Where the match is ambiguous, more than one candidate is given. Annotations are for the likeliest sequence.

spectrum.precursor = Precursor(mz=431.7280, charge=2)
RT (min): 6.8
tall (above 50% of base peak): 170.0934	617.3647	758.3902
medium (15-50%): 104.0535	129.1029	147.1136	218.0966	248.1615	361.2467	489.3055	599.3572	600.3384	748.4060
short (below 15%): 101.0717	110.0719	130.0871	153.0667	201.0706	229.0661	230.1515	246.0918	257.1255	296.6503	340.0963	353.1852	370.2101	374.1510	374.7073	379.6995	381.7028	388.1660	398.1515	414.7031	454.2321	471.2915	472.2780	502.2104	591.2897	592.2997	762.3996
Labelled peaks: imm. Q (101.0717); imm. M (104.0535); y(1)-H2O (129.1029); y(1)-NH3 (130.0871); y(1) (147.1136); a(2) (218.0966); b(2)-NH3 (229.0661); y(2)-H2O (230.1515); b(2) (246.0918); y(2) (248.1615); int. QQ (257.1255); y(3) (361.2467); int. QQI (370.2101); b(3) (374.1510); y(6)++ (374.7073); int. MQQ (388.1660); y(4)-H2O (471.2915); y(4)-NH3 (472.2780); y(4) (489.3055); b(4) (502.2104); y(5)-H2O (599.3572); y(5)-NH3 (600.3384); y(5) (617.3647); y(6) (748.4060)
Top hit: NMQQITK
Assignment confidence: 99%
Modified residues: none; Matched intensity: 61%; Backbone bonds with an ion: 6 of 6; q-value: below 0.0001; Protein: ATP synthase gamma chain (atpG, A0A8S0XUT9); Residues: 16-22; Organism: Acididesulfobacillus acetoxydans; Residues whose order the peaks leave open: none

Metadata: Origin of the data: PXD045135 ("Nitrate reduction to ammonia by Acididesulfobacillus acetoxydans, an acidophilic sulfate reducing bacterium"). The sample comes from Acididesulfobacillus acetoxydans. Experimental condition: strain: DSM 29876; material: cells; medium: anoxic basal medium with glycerol and yeast extract; time: mid-exponential phase; treatment: sulfate as electron acceptor (20 mM sulfate). Proteolysis: trypsin. Recorded with HCD fragmentation (instrument: Orbitrap Exploris 480).